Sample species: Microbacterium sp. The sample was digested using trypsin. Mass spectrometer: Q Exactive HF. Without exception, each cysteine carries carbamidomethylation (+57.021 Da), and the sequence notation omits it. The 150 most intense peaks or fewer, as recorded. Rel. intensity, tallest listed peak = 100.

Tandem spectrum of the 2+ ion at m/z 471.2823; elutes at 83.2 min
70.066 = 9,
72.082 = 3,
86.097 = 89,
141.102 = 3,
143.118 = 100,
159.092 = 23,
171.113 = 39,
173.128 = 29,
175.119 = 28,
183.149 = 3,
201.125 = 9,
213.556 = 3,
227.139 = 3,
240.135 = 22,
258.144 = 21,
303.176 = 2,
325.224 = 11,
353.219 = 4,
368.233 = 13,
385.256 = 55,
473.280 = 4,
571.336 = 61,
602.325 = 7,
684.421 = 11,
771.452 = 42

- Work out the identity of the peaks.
  175.119 = y1, 385.256 = y3, 571.336 = y4, 684.421 = y5, 771.452 = y6, 171.113 = b2, 258.144 = b3, 368.233 = y3-17, 240.135 = b3-18, 353.219 = b4-18, 143.118 = a2, 173.128 = int(LS-28), 201.125 = int(LS), 70.066 = P immonium, 86.097 = L/I immonium, 159.092 = W immonium

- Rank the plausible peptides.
  1. GLSLWPLR	very strong, 99%

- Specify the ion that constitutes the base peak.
  mz=143.118; ion=a2; description=the first 2 residues (GL), charge 1+, minus CO